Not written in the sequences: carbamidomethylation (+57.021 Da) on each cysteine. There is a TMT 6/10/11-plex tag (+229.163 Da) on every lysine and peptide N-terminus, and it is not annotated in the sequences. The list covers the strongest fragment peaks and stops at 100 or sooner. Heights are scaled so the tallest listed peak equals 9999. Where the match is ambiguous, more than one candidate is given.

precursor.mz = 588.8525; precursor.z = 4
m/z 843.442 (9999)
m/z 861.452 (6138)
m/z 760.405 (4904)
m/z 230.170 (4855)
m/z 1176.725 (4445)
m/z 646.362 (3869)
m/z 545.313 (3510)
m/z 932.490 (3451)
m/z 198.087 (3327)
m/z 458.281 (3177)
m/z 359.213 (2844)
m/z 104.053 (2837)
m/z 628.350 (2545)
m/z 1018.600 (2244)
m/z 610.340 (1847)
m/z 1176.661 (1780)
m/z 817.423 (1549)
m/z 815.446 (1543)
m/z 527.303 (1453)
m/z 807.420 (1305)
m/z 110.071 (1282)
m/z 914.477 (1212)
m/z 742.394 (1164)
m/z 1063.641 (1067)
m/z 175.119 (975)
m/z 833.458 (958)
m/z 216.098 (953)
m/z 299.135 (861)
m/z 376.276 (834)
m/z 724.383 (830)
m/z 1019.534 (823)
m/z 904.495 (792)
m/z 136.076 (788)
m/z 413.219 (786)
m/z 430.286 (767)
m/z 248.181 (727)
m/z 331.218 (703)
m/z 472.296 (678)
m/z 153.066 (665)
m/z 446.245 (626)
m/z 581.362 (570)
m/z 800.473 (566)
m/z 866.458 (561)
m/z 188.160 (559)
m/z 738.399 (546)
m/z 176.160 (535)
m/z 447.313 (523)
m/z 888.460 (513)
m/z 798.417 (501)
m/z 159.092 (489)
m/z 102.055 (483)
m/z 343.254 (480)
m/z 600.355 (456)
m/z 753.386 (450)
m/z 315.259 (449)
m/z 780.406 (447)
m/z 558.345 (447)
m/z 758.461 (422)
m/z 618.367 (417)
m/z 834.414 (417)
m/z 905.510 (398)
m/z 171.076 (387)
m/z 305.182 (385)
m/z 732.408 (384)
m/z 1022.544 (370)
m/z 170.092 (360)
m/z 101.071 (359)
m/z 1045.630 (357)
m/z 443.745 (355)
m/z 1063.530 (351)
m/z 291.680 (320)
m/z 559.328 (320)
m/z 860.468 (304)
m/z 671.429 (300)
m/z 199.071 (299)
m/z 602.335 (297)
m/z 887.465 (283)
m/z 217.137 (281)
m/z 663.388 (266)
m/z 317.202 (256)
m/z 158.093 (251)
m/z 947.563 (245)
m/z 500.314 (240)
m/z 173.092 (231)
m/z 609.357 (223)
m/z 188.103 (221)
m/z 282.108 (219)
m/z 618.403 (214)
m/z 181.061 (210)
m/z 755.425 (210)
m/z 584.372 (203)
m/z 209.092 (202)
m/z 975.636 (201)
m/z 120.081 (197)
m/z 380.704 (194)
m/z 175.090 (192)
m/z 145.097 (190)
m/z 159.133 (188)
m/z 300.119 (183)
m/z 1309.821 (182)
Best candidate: ELHEQLVALDKQNK [0.90]
Elemental formula: C96[13C]12H181N24[15N]3O30
Monoisotopic mass: 2351.3781 Da
Error: +1.2 ppm
Share of listed intensity explained: 14%
Bond coverage: 7 of 13
What each peak is:
y(1): 376.276
y(4): 975.636
b(1): 359.213
b(2): 472.296
b(3): 609.357
b(3)^2: 305.182
b(4): 738.399
b(5): 866.458
a(1): 331.218
a(3): 581.362
imm Q: 101.071
imm E: 102.055
imm H: 110.071
intact tag: 230.170

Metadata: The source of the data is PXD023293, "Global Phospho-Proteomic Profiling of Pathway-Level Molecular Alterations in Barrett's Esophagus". The sample comes from Homo sapiens. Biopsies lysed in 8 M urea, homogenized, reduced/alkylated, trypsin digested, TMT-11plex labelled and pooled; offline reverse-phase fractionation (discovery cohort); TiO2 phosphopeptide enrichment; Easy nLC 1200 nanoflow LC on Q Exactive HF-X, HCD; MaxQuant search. Sample details: material: esophageal biopsy; multiplexed: Barrett's esophagus, paired adjacent normal and non-Barrett's control biopsies. The sample was digested using trypsin. Mass spectrometer used: Q Exactive HF-X. Peaks come from MaxQuant's processed lists, in which most multiply charged fragments are given as 1+.